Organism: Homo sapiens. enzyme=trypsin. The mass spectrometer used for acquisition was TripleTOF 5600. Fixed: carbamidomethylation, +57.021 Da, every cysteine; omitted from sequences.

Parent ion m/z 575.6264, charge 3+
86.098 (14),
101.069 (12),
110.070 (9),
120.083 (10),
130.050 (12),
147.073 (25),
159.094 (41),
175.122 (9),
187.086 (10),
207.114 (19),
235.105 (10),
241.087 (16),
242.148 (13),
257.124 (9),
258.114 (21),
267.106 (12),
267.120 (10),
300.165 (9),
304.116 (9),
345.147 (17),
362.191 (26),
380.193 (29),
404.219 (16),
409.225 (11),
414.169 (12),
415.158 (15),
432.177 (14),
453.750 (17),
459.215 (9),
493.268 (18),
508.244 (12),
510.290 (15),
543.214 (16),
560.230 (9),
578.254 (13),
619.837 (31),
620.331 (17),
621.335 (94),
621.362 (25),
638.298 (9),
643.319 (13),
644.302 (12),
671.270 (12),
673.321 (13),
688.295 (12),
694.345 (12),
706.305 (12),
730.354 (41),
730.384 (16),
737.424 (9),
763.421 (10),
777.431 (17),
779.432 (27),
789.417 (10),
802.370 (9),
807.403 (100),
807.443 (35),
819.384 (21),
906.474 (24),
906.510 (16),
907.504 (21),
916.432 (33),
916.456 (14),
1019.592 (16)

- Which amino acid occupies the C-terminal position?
  Glutamine (Q)

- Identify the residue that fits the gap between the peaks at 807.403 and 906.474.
  The interval measures 99.071 and matches valine (V), residue mass 99.068.

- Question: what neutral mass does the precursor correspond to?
  Neutral mass: 1723.857 Da; formula: (m/z − 1.00728) × 3.

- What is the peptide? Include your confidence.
  HEILQWVLQTDSQQ [99%]

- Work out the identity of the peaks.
  86.098,imm(L/I)
110.070,imm(H)
130.050,y1-NH3
159.094,imm(W)
242.148,internal LQ
257.124,y2-H2O
258.114,y2-NH3
267.106,b2
304.116,internal TDS
345.147,y3-NH3
380.193,b3
404.219,b6 2+
453.750,b7 2+
493.268,b4
510.290,b8 2+
560.230,y5-H2O
621.335,b5
688.295,y6-H2O
706.305,y6
789.417,b6-H2O
802.370,y7-NH3
807.403,b6
819.384,y7
906.474,b7

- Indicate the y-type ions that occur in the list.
  y6 and y7.